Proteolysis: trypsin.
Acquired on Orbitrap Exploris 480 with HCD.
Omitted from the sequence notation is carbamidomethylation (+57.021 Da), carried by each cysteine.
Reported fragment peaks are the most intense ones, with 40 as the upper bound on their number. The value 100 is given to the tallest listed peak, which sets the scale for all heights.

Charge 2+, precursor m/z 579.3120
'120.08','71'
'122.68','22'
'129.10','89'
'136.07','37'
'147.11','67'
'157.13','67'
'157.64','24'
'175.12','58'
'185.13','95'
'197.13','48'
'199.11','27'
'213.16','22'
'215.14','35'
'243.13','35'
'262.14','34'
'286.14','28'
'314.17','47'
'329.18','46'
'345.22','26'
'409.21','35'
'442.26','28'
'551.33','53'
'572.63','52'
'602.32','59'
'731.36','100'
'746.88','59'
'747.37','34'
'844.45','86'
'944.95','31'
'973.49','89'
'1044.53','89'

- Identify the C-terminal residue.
  Arginine, symbol R.

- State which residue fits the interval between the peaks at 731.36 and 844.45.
  The difference is 113.09, which corresponds to leucine or isoleucine (L/I), residue mass 113.08.

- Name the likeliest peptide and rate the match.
    IAELEEQLGR: 99%

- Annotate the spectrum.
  [(157.13, "a2"), (175.12, "y1"), (185.13, "b2"), (215.14, "int. EL-CO"), (243.13, "int. EL"), (314.17, "b3"), (345.22, "y3"), (602.32, "y5"), (731.36, "y6"), (844.45, "y7"), (973.49, "y8"), (1044.53, "y9")]